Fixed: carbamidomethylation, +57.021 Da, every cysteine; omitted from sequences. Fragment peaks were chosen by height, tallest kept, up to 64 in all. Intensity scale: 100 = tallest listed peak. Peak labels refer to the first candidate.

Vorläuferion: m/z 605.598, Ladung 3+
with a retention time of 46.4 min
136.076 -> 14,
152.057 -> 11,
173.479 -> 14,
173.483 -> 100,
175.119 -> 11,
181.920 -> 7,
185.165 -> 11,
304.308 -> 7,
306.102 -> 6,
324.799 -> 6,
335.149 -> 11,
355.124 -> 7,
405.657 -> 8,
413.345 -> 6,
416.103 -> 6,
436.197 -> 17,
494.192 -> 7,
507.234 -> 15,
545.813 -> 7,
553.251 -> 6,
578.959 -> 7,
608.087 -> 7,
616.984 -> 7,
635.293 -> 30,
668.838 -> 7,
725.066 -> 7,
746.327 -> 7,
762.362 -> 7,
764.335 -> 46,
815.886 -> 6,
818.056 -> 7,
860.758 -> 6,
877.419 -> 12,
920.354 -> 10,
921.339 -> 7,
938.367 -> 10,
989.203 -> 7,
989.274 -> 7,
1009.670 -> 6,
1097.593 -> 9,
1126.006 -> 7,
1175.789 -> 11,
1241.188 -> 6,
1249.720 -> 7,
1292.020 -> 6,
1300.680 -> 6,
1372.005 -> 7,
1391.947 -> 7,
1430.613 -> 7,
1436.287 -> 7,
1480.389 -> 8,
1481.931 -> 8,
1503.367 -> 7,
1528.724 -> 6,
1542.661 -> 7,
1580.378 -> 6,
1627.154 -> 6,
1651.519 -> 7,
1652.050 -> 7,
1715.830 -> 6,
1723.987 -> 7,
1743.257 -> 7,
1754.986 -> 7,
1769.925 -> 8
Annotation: y(1) 175.119, y(2) 335.149, y(3) 436.197, y(4) 507.234, y(5) 635.293, y(6)-H2O 746.327, y(6) 764.335, y(7) 877.419, b(8)-H2O 920.354, b(8)-NH3 921.339, b(8) 938.367
Sequence: FTGM[+15.9949]NQDQIEQATCR
Posterior probability: 99%
Modified residues: oxidation on M4
Molecular formula: C72H115N23O28S2
Calculated monoisotopic mass: 1813.7723 Da
Backbone bonds with an ion: 7 of 14
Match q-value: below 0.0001
Organism: Chlamydomonas reinhardtii
Measured neutral mass: 1813.772 Da
Order not shown by the fragments: F1-Q8

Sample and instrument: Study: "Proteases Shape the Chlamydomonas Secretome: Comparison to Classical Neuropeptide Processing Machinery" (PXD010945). This one is from Chlamydomonas reinhardtii. Sample details: material: soluble secretome of mating gametes; extract: SDS-PAGE gel slice, tryptic digest. The peptides come from proteins digested with trypsin. The peptide ions were fragmented by HCD; the mass spectrometer was Orbitrap Fusion.